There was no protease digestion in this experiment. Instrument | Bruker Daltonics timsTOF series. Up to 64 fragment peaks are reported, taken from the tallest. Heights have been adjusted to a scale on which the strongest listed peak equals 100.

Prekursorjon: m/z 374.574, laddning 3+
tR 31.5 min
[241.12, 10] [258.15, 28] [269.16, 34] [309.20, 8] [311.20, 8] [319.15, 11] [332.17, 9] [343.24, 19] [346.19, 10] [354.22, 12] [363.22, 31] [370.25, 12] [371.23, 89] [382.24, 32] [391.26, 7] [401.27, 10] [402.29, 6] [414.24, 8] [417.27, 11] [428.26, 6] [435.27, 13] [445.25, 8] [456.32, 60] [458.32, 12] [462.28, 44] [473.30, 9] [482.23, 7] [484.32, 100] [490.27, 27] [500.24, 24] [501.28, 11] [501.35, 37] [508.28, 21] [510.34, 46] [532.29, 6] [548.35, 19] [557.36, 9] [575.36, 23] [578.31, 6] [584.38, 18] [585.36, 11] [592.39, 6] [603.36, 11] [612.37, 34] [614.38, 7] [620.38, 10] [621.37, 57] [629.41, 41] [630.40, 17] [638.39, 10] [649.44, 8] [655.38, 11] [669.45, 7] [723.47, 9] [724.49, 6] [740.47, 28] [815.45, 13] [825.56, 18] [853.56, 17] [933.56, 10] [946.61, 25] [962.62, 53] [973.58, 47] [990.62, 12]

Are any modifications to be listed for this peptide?
No, none.

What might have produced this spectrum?
TRILQKLHL (99%)

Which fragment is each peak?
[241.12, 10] [b(2)-NH3] [258.15, 28] [b(2)] [269.16, 34] [y(2)] [309.20, 8] [none] [311.20, 8] [none] [319.15, 11] [none] [332.17, 9] [none] [343.24, 19] [a(3)] [346.19, 10] [none] [354.22, 12] [b(3)-NH3] [363.22, 31] [none] [370.25, 12] [internal-LQK] [371.23, 89] [b(3)] [382.24, 32] [y(3)] [391.26, 7] [none] [401.27, 10] [none] [402.29, 6] [none] [414.24, 8] [none] [417.27, 11] [none] [428.26, 6] [none] [435.27, 13] [none] [445.25, 8] [none] [456.32, 60] [a(4)] [458.32, 12] [none] [462.28, 44] [none] [473.30, 9] [none] [482.23, 7] [none] [484.32, 100] [b(4)] [490.27, 27] [none] [500.24, 24] [none] [501.28, 11] [none] [501.35, 37] [none] [508.28, 21] [none] [510.34, 46] [y(4)] [532.29, 6] [none] [548.35, 19] [none] [557.36, 9] [none] [575.36, 23] [none] [578.31, 6] [none] [584.38, 18] [a(5)] [585.36, 11] [none] [592.39, 6] [none] [603.36, 11] [none] [612.37, 34] [b(5)] [614.38, 7] [none] [620.38, 10] [none] [621.37, 57] [y(5)-NH3] [629.41, 41] [none] [630.40, 17] [none] [638.39, 10] [y(5)] [649.44, 8] [none] [655.38, 11] [none] [669.45, 7] [none] [723.47, 9] [none] [724.49, 6] [none] [740.47, 28] [b(6)] [815.45, 13] [none] [825.56, 18] [a(7)] [853.56, 17] [b(7)] [933.56, 10] [none] [946.61, 25] [none] [962.62, 53] [a(8)] [973.58, 47] [b(8)-NH3] [990.62, 12] [b(8)]

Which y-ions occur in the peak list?
y2, y3, y4 and y5.